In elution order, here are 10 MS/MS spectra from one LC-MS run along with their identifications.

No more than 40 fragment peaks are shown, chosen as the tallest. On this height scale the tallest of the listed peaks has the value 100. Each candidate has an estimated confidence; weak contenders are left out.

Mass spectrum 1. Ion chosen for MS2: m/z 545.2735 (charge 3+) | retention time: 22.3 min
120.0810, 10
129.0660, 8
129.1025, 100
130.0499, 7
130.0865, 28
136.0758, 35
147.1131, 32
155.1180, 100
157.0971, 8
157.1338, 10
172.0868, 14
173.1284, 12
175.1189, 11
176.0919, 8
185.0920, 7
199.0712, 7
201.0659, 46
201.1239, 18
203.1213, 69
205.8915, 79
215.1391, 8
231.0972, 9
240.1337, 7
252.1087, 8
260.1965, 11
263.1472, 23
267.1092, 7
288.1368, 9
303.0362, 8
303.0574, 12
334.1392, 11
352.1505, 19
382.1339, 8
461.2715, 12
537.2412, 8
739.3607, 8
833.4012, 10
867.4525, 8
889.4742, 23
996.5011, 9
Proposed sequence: VMGVNHEKYDNSLK (0.99)
Matched peaks:
129.1025 y1-H2O
130.0865 y1-NH3
136.0758 immonium Y
147.1131 y1
203.1213 a2
260.1965 y2
288.1368 b3
461.2715 y4
739.3607 y6
867.4525 y7
996.5011 y8

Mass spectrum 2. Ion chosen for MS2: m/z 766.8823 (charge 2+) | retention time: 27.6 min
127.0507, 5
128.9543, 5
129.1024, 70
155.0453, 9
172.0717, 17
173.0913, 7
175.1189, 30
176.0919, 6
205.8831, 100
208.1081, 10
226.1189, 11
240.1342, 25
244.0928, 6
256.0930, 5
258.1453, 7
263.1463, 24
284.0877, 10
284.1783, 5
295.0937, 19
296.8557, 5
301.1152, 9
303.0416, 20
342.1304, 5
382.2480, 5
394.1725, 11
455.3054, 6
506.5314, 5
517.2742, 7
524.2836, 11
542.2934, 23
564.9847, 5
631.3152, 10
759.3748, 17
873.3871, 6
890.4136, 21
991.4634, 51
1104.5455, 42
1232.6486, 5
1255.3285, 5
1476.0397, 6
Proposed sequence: GNEKLTMQNLNDR (0.90) or GNEKITMQNLNDR (0.10)
Mass alone cannot separate the I and L versions.
Matched peaks for the first candidate:
155.0453 b2-NH3
172.0717 b2
175.1189 y1
240.1342 int EK-H2O
244.0928 int NE
258.1453 int EK
284.0877 b3-NH3
301.1152 b3
517.2742 y4
524.2836 b5-H2O
542.2934 b5
631.3152 y5
759.3748 y6
873.3871 y7-NH3
890.4136 y7
991.4634 y8
1104.5455 y9
1232.6486 y10

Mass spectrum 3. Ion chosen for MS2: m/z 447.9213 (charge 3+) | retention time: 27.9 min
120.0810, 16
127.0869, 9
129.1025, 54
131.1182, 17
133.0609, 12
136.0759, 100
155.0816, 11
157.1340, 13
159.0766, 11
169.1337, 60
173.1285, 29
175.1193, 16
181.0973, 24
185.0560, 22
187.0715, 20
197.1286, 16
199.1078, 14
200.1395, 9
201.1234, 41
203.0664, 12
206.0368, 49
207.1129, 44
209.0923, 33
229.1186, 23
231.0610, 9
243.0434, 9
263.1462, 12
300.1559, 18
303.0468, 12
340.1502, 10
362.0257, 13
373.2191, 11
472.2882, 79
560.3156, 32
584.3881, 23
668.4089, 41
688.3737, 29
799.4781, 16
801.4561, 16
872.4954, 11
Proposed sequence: LQDLALQGAKER (0.85)
Matched peaks:
175.1193 y1
340.1502 b3-NH3
560.3156 y5
688.3737 y6
801.4561 y7
872.4954 y8

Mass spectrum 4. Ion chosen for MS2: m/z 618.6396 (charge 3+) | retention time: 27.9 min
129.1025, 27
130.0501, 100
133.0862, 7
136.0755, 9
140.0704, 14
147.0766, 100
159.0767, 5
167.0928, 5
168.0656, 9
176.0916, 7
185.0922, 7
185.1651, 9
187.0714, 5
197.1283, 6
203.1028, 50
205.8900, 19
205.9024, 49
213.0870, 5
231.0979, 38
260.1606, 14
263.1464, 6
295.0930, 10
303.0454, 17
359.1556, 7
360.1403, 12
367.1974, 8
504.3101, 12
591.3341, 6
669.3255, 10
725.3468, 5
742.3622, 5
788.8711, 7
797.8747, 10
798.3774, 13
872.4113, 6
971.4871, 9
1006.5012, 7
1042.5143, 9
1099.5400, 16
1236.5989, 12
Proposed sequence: TEELNREVAGHTEQLQ (0.99)
Matched peaks:
130.0501 y1-NH3
147.0766 y1
203.1028 a2
213.0870 b2-H2O
231.0979 b2
260.1606 y2
359.1556 int TEQ
360.1403 b3
669.3255 b12++
788.8711 b14-H2O++
797.8747 b14++
798.3774 b14++ 13C
872.4113 b7
971.4871 b8
1042.5143 b9
1099.5400 b10
1236.5989 b11

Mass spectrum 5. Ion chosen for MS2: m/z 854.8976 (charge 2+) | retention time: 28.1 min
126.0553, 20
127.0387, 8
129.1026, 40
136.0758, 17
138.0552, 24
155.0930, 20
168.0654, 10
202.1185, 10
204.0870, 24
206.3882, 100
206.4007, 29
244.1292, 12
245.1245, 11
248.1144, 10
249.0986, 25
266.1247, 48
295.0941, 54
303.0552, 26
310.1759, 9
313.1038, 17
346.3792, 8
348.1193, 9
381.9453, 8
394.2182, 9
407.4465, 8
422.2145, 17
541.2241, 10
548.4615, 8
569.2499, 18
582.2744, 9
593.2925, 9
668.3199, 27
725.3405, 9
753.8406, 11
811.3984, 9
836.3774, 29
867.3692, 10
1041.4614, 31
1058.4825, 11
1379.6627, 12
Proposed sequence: HQGVM(ox)VGMGQKDSYVG (0.85)
Matched peaks:
136.0758 immonium Y
248.1144 b2-H2O
249.0986 b2-NH3
266.1247 b2
394.2182 a4
422.2145 b4
569.2499 b5
668.3199 b6
725.3405 b7
836.3774 y8-NH3
1041.4614 b10
1379.6627 y14-CH4SO

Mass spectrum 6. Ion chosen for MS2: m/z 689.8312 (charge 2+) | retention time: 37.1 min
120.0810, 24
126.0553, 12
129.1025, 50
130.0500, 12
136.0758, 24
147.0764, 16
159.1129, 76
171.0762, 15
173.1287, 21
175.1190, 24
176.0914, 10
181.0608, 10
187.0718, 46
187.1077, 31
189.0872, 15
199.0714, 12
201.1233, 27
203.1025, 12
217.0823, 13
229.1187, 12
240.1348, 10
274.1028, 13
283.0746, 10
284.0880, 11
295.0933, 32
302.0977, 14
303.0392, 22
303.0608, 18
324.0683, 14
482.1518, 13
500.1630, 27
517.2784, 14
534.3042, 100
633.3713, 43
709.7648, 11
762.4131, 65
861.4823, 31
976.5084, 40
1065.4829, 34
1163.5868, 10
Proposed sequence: ESGEDVEVPYVR (0.99)
Matched peaks:
136.0758 immonium Y
175.1190 y1
187.0718 int GE
189.0872 a2
199.0714 b2-H2O
201.1233 int VE-CO
217.0823 b2
229.1187 int VE
274.1028 b3
284.0880 int GED-H2O
302.0977 int GED
500.1630 b5-H2O
517.2784 y4-NH3
534.3042 y4
633.3713 y5
762.4131 y6
861.4823 y7
976.5084 y8

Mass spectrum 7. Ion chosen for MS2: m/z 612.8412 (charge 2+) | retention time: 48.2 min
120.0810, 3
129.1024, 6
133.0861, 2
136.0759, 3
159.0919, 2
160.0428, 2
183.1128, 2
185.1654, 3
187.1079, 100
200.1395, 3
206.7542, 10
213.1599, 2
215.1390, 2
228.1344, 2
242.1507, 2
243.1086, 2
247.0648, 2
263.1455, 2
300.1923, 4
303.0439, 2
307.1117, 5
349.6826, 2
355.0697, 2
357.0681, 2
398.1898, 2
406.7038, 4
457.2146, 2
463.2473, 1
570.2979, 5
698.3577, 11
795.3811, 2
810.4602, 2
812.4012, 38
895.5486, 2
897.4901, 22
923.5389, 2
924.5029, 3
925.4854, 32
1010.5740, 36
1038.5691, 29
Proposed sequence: DGRGALQNIIPA (0.99)
Matched peaks:
187.1079 y2
200.1395 int NI-CO
228.1344 int NI
242.1507 int LQ
243.1086 int QN
300.1923 y3
349.6826 b7++
398.1898 b8-NH3++
406.7038 b8++
457.2146 b5
463.2473 b9++
570.2979 b6
698.3577 b7
795.3811 b8-NH3
812.4012 b8
897.4901 a9
925.4854 b9
1010.5740 a10
1038.5691 b10

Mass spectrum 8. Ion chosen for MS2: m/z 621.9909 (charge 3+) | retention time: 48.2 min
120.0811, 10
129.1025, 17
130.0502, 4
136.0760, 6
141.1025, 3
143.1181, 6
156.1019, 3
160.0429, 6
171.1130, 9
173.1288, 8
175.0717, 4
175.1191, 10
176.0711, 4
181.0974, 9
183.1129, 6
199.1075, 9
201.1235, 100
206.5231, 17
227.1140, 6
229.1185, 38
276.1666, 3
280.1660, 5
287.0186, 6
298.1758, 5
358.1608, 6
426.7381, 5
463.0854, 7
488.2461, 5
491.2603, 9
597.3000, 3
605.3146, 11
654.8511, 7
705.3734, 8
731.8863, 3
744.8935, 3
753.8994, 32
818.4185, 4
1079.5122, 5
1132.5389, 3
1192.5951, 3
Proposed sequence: DLEPTVIDEVRTGTYR (0.99)
Matched peaks:
136.0760 immonium Y
171.1130 int PT-CO
175.1191 y1
181.0974 int PT-H2O
199.1075 int PT
201.1235 a2
229.1185 b2
280.1660 int PTV-H2O
298.1758 int PTV
358.1608 b3
426.7381 y7++
491.2603 y8++
597.3000 y5
605.3146 y10++
654.8511 y11++
705.3734 y12++
744.8935 y13-H2O++
753.8994 y13++
818.4185 y14++
1079.5122 y9-NH3
1192.5951 y10-NH3

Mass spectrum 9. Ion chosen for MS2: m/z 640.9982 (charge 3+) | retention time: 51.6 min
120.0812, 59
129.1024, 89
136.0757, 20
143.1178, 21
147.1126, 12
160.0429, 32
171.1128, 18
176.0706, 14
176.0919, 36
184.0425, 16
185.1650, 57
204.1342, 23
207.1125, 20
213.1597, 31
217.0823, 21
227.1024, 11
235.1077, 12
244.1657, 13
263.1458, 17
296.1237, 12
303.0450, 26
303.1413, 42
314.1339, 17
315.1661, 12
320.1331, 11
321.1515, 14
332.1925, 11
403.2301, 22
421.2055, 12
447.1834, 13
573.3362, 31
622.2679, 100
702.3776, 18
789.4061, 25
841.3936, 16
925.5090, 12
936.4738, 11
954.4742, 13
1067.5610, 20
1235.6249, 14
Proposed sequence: MPSEIKGLEFSEGLAQGK (0.99)
Matched peaks:
120.0812 immonium F
129.1024 y1-H2O
147.1126 y1
204.1342 y2
296.1237 int PSE-H2O
314.1339 int PSE
315.1661 y3-NH3
332.1925 y3
403.2301 y4
573.3362 y6
702.3776 y7
789.4061 y8
936.4738 y9
1235.6249 y12

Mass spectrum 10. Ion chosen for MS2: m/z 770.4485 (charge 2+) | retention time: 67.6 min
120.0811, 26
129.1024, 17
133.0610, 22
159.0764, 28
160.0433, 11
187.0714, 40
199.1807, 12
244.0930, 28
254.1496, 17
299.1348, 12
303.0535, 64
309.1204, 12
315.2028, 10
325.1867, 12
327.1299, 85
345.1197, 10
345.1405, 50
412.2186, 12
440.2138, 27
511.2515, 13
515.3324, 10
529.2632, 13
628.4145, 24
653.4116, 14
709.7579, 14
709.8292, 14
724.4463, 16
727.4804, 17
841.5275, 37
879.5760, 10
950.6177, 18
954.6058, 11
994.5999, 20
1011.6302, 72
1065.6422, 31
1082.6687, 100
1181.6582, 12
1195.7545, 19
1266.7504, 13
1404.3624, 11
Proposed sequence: DAGTIAGLNVLRIIN (0.99)
Matched peaks:
133.0610 y1
159.0764 a2
187.0714 b2
244.0930 b3
327.1299 b4-H2O
345.1405 b4
440.2138 b5-H2O
511.2515 b6-H2O
515.3324 y4
529.2632 b6
628.4145 y5
727.4804 y6
841.5275 y7
954.6058 y8
994.5999 y9-NH3
1011.6302 y9
1065.6422 y10-NH3
1082.6687 y10
1181.6582 b12
1195.7545 y11

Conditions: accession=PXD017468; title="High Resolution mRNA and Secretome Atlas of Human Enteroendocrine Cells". Sample species: Homo sapiens. Human gut organoids were induced to form enteroendocrine cells by transient NEUROG3 expression to map the hormones and peptides these cells secrete. Conditioned media from forskolin-stimulated organoids were split by a 10 kDa filter, and the endogenous peptide filtrate was analysed by LC-MS. Ileal enteroendocrine organoid secretomes are compared with control organoids in triplicate. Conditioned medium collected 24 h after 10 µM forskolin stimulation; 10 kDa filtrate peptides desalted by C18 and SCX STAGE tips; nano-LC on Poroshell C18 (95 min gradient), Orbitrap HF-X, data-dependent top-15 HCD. Conditions of this sample: material: organoid conditioned medium; treatment: forskolin; dose: 10 µM; time: 24 h secretion after 5 days differentiation; extract: 10 kDa filtrate, endogenous peptides. Proteins were digested with trypsin. Frag. method: HCD.